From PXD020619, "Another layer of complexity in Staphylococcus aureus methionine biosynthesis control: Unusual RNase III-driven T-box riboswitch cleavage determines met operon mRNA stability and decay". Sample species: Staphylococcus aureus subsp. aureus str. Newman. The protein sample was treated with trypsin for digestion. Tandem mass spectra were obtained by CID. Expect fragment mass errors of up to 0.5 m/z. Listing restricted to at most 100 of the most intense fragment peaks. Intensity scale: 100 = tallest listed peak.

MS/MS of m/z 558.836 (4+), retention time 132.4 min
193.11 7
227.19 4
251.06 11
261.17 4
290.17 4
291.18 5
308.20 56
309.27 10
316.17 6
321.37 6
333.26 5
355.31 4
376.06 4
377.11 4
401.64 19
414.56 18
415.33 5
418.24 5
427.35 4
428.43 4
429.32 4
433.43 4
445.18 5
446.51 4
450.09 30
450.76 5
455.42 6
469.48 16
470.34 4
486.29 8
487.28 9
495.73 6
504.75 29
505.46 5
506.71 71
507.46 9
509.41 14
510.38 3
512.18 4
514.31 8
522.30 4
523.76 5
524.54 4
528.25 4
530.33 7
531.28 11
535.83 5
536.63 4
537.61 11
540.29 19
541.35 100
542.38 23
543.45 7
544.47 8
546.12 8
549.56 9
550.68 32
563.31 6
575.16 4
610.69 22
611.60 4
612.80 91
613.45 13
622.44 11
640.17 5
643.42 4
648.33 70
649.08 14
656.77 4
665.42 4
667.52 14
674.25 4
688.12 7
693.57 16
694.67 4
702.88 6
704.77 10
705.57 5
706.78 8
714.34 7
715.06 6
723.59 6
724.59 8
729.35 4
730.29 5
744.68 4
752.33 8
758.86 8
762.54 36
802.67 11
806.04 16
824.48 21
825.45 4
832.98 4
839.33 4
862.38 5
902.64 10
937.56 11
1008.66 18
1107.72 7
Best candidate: IGPLQISDIAVLIAVSSPHR(+10)K(+8)
Match probability: 99%
Modifications: a heavy SILAC label on R20 and a heavy SILAC label on K21
Calculated monoisotopic mass: 2231.3121 Da
Share of listed intensity explained: 38%
Protein match: Molybdopterin synthase catalytic subunit (moaE, P65400)
Organism: Staphylococcus aureus
Neutral mass: 2231.315 Da
Order not shown by the fragments: I1-Q5, A14-V15, S16-H19
Ions assigned:
321.37	y2
469.48	b9++
504.75	b10++
506.71	y9++
509.41	b5
510.38	b5 13C
612.80	y11++
622.44	b6
648.33	y12++
667.52	b13++
693.57	b20+++
729.35	y6
752.33	b15++
762.54	y14++
806.04	y15++
824.48	b8
825.45	b8 13C
937.56	b9
1008.66	b10
1107.72	b11